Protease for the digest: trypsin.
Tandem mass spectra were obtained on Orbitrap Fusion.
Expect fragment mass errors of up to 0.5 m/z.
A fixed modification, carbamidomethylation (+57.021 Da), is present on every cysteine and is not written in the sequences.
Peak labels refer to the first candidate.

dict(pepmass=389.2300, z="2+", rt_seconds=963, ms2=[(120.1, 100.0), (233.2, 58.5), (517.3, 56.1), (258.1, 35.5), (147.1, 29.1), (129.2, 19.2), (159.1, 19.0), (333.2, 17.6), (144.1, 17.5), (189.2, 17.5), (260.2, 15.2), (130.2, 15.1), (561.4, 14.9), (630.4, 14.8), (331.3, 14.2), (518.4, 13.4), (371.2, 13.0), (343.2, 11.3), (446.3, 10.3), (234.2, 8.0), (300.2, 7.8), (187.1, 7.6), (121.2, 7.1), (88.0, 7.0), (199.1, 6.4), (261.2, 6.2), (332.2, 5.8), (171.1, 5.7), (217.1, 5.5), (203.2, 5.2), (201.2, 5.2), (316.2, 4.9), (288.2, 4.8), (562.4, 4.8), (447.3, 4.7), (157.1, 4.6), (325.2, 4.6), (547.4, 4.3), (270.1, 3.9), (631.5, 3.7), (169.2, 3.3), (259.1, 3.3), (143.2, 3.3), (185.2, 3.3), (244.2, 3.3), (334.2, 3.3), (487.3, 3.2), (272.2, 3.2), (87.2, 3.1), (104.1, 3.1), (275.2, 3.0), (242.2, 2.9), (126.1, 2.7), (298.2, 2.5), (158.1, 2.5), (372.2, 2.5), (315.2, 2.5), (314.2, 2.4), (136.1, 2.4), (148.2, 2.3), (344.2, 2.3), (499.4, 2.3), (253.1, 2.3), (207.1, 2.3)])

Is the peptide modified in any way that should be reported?
Negative.

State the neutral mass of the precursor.
Multiplying (m/z − 1.00728) by 2 gives a neutral mass of 776.445 Da.

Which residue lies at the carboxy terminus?
K, lysine.

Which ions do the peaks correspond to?
* 147.1 = y1
* 260.2 = y2
* 331.3 = y3
* 446.3 = y4
* 517.3 = y5
* 630.4 = y6
* 129.2 = y1-18
* 242.2 = y2-18
* 499.4 = y5-18
* 233.2 = a2

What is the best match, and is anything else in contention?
{"FIADAIK": 0.99}

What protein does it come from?
Small ribosomal subunit protein uS7 (rps7, A9A467), residues 148 to 154.

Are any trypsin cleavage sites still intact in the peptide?
No, none.